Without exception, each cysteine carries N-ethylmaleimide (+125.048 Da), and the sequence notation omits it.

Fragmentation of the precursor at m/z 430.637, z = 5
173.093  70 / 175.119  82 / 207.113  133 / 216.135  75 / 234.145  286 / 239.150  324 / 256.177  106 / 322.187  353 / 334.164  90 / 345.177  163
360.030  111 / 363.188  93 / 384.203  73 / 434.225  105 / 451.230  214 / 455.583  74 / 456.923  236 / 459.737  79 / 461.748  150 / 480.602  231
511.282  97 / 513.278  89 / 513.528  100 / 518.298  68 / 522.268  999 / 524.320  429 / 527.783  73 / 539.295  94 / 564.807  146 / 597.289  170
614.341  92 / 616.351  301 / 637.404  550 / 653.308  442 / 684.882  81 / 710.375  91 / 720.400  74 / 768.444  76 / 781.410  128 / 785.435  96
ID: VRPGEVFHVPLHAIYAESK (0.99)
Organism: Drosophila melanogaster
Order taken from the database: V1-R2, P3-E5, V6-F7, P10-L11, S18-K19
Ion assignments: y3-H2O²⁺ at 173.093; y2-H2O at 216.135; y2 at 234.145; b2-NH3 at 239.150; b2 at 256.177; internal-LHA at 322.187; y3-H2O at 345.177; y3 at 363.188; internal-VFH at 384.203; y4 at 434.225; y8-NH3²⁺ at 451.230; y12³⁺ at 455.583; b12³⁺ at 456.923; y8²⁺ at 459.737; b8²⁺ at 461.748; b13³⁺ at 480.602; b9²⁺ at 511.282; b14³⁺ at 518.298; b5-NH3 at 522.268; b5 at 539.295; y10²⁺ at 564.807; y5 at 597.289; y11²⁺ at 614.341; b11²⁺ at 616.351; b12²⁺ at 684.882; y6 at 710.375; b13²⁺ at 720.400; y7 at 781.410; b7 at 785.435

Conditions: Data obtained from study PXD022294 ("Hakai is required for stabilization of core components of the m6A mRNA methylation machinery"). The analysed material came from Drosophila melanogaster. Sample details: strain: S2R+; material: cells; genotype: control knockdown (lacZ dsRNA). Protease for the digest: trypsin. The spectra come from Q Exactive Plus, and fragmentation was by HCD.